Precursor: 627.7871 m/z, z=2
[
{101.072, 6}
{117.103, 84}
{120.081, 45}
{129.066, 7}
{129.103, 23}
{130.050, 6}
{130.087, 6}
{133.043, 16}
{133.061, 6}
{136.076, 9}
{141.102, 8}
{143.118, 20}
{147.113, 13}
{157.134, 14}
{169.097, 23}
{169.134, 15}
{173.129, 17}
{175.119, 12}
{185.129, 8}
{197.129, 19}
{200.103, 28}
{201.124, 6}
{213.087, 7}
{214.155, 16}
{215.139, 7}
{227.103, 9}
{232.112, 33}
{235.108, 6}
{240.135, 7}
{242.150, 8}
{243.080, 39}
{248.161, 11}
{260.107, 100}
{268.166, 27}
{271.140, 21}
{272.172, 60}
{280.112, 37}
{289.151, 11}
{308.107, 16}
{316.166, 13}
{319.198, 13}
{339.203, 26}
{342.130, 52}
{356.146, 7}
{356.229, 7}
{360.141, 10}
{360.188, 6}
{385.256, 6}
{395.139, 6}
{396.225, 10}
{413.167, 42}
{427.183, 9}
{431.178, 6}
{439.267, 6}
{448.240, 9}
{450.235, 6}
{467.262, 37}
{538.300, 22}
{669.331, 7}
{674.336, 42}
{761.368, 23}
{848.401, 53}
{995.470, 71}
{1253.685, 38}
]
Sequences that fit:
1. VC(cam)FSSPEEATK [0.99]
Modified residues: carbamidomethylation on C2 | Theoretical neutral mass: 1253.5598 Da | Mass error: -0.1 ppm | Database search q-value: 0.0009 | Peptide ends: one end was not made by the enzyme | Residues the ladder does not order: V1-C2, P6-E7
Explained peaks: b2 = 260.107; y9 = 995.470; y8 = 848.401; imm. F = 120.081; y6 = 674.336; a2 = 232.112; y7 = 761.368; y1-18 = 129.103; imm. C(cam) = 133.043; y1 = 147.113; y3 = 319.198; y2 = 248.161; y4 = 448.240; internal PEEA = 427.183; internal PEE = 356.146; internal C(cam)FS = 395.139; y1-17 = 130.087; internal EEAT = 431.178

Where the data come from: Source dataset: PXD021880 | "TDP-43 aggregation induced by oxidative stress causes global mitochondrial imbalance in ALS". Origin (species): Mus musculus. The enzyme used for digestion was trypsin. Acquisition instrument: Q Exactive HF. Fragment peaks have been charge-reduced to 1+ wherever their charge could be determined.